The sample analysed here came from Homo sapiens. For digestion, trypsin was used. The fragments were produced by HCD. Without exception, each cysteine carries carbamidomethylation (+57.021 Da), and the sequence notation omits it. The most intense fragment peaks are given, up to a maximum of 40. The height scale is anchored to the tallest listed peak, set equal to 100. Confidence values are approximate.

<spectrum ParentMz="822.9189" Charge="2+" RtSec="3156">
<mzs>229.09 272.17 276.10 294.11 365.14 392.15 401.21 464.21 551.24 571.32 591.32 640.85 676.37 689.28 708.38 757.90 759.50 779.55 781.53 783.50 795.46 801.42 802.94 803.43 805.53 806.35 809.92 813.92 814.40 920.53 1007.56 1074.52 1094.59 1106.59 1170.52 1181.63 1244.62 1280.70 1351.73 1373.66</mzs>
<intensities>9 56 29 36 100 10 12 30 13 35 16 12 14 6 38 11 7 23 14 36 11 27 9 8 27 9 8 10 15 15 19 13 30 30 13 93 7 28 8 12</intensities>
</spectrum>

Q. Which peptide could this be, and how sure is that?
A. (carb)-SYAVSSSVLHGIEPR
P(correct): 99%

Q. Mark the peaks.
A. b3 (365.14), y11 (1181.63), y2 (272.17), y6 (708.38), b2 (294.11), y5 (571.32), y10 (1094.59), b4 (464.21), b2-H2O (276.10), y12 (1280.70), y9 (1007.56), y11 2+ (591.32), y8 (920.53), p-NH3 2+ (814.40), y13 2+ (676.37), b10 (1074.52), b5 (551.24), b13 (1373.66), y12 2+ (640.85), y3 (401.21), y14 2+ (757.90), p-H2O 2+ (813.92), y13 (1351.73), b12 (1244.62)

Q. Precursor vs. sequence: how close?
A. The error is -2.1 ppm relative to the theoretical m/z of 822.9206.

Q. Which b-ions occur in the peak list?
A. b2, b3, b4, b5, b10, b12 and b13.

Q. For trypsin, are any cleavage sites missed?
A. No missed sites.

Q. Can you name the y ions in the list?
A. y2, y3, y5, y6, y8, y9, y10, y11, y12, y13 and y14.